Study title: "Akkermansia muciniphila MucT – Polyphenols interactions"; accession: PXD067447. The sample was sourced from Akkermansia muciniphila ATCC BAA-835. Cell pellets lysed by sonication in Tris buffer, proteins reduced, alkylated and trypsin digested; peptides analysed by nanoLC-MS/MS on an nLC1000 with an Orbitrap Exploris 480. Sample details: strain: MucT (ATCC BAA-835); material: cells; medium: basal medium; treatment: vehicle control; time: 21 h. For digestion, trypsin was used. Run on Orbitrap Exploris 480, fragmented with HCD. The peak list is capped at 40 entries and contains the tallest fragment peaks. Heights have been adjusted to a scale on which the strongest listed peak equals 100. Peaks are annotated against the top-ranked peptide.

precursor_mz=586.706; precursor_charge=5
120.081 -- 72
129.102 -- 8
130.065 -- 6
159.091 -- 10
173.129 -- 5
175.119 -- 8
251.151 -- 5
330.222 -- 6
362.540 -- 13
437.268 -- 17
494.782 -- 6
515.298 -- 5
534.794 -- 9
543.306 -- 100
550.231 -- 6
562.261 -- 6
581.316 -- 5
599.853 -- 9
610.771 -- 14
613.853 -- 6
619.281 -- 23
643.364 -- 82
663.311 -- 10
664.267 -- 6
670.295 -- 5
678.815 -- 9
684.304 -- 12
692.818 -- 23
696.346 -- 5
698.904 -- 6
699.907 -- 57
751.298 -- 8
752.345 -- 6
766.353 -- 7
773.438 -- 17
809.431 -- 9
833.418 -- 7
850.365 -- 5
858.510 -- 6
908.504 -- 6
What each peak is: 175.12: y1; 330.22: y5 2+; 437.27: y7 2+; 494.78: y8 2+; 543.31: y9 2+; 362.54: y9 3+; 599.85: y10 2+; 643.36: y11 2+; 699.91: y12 2+; 773.44: y13 2+; 251.15: b2; 562.26: b9 2+; 619.28: b10 2+; 692.82: b11 2+; 766.35: b12 2+; 534.79: y9-NH3 2+; 610.77: b10-NH3 2+; 684.30: b11-NH3 2+; 120.08: immonium F; 159.09: immonium W
Top candidate: IHDKEEANWNFFLSLPDVDRTKVR [99%]
Backbone bonds with an ion: 12 of 23; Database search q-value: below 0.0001; From protein: Pyruvate flavodoxin/ferredoxin oxidoreductase domain protein (Amuc_0799, B2UQ98); Protein positions: 789-812; Residues whose order the peaks leave open: I1-H2, D3-W9, V18-D19, R20-V23
Probably co-isolated: RFSFSALVVSGDMEGR [z=3] - 664.27: y6; 696.35: b6; 809.43: b7; 908.50: b8